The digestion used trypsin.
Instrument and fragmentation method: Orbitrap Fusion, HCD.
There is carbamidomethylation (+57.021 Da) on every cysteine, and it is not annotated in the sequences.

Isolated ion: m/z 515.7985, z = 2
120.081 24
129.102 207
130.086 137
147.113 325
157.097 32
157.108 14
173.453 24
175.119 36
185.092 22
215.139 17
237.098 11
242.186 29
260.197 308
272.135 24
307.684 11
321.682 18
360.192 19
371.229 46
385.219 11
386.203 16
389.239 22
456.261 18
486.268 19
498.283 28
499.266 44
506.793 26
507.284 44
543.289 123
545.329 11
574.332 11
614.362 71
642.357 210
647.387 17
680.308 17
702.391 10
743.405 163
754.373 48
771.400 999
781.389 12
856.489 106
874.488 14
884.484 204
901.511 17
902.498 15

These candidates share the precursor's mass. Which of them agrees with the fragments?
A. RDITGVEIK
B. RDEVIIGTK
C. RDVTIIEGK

Candidate A, RDITGVEIK. How many b and y ions match? 14 for A, 4 for B and 4 for C.

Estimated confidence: 99%
Interpreted peaks: y1-H2O 129.102 | y1-NH3 130.086 | y1 147.113 | int(GV) 157.097 | int(IT) 215.139 | y2-H2O 242.186 | y2 260.197 | b2 272.135 | b6++ 321.682 | y3-H2O 371.229 | b3 385.219 | b7++ 386.203 | y3 389.239 | b4 486.268 | prec-H2O++ 506.793 | prec-NH3++ 507.284 | b5 543.289 | y5 545.329 | a6 614.362 | b6 642.357 | a7 743.405 | b7-NH3 754.373 | b7 771.400 | a8 856.489 | y8 874.488 | b8 884.484